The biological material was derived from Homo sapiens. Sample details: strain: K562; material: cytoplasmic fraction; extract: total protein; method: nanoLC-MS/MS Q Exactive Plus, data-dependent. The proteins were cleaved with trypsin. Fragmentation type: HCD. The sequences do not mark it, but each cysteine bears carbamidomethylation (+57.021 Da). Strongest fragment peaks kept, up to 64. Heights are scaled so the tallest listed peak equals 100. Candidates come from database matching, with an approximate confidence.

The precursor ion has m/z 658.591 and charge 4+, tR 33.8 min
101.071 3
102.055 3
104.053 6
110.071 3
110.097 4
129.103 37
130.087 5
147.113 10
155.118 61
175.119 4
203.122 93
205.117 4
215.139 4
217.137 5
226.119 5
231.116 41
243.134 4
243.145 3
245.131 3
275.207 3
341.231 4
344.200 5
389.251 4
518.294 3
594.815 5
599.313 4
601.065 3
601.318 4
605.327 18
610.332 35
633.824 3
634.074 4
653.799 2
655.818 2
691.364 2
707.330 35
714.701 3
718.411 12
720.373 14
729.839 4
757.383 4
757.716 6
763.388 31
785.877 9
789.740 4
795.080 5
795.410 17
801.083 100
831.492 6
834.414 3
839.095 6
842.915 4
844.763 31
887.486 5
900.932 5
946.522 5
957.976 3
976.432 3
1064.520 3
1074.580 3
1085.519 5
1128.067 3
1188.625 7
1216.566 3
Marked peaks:
ion	m/z
y(1)	147.113
y(2)	275.207
y(3)	389.251
y(4)	518.294
y(5)	605.327
y(6)	718.411
y(7)	831.492
y(8)	946.522
y(9)	1074.580
y(10)	1188.625
y(10)^2	594.815
y(17)^3	691.364
y(18)^3	720.373
y(19)^3	763.388
y(20)^3	801.083
y(20)^4	601.065
y(21)^3	844.763
y(21)^4	633.824
b(2)	231.116
b(3)	344.200
b(10)	1216.566
b(15)^2	900.932
y(1)-H2O	129.103
y(1)-NH3	130.087
b(14)-H2O^2	834.414
a(2)	203.122
int(LE-CO)	215.139
int(ML-CO)	217.137
int(LE)	243.134
int(KN)	243.145
int(ML)	245.131
immonium Q	101.071
immonium E	102.055
immonium M	104.053
y(20)^4 13C	601.318
y(21)^4 13C	634.074
Proposed peptide: VMLESEREQNVKNQDLISENKK [confident]
Elemental formula: C109H187N33O40S
Calculated monoisotopic mass: 2630.3334 Da
Explained intensity: 66%
Backbone bonds with an ion: 16 of 21
Protein's organism: Homo sapiens
Precursor neutral mass: 2630.335 Da